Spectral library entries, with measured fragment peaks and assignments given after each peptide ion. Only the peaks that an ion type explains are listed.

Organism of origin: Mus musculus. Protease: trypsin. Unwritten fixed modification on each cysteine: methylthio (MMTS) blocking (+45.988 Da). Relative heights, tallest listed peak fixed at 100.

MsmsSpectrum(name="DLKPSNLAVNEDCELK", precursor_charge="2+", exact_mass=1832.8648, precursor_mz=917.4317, mz_array=[129.101, 147.111, 201.120, 260.193, 339.197, 357.208, 538.228, 653.262, 739.332, 768.418, 803.376, 835.375, 859.919, 896.322, 938.525, 995.404, 1066.442, 1179.520, 1380.587, 1477.648, 1574.685], intensity_array=[50, 2, 3, 4, 2, 4, 3, 2, 17, 3, 28, 1, 19, 5, 3, 5, 11, 5, 3, 100, 6], annotation=["y1-H2O", "y1", "a2", "y2", "b3-H2O", "b3", "y4", "y5", "y13++", "b7", "y14++", "b15-H2O++", "y15++", "y7", "b9", "y8", "y9", "y10", "y12", "y13", "b14"])
Estimated probability: 99%

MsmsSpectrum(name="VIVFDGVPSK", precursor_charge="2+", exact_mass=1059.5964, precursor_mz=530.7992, mz_array=[120.079, 129.100, 130.083, 147.111, 157.095, 185.090, 185.162, 213.158, 216.132, 219.148, 234.143, 247.142, 263.101, 272.121, 312.225, 313.184, 320.121, 331.194, 362.167, 419.190, 430.263, 487.283, 602.308, 749.376, 848.444, 961.519], intensity_array=[5, 5, 2, 7, 2, 4, 66, 35, 2, 6, 12, 4, 2, 4, 2, 7, 10, 100, 3, 13, 2, 12, 11, 21, 20, 2], annotation=["F immonium", "y1-H2O", "y1-NH3", "y1", "GV internal", "PS internal", "a2", "b2", "y2-H2O", "VF-CO internal", "y2", "VF internal", "FD internal", "DGV internal", "b3", "y3-H2O", "FDG internal", "y3", "VFD internal", "VFDG internal", "y4", "y5", "y6", "y7", "y8", "y9"])
Estimated probability: 99%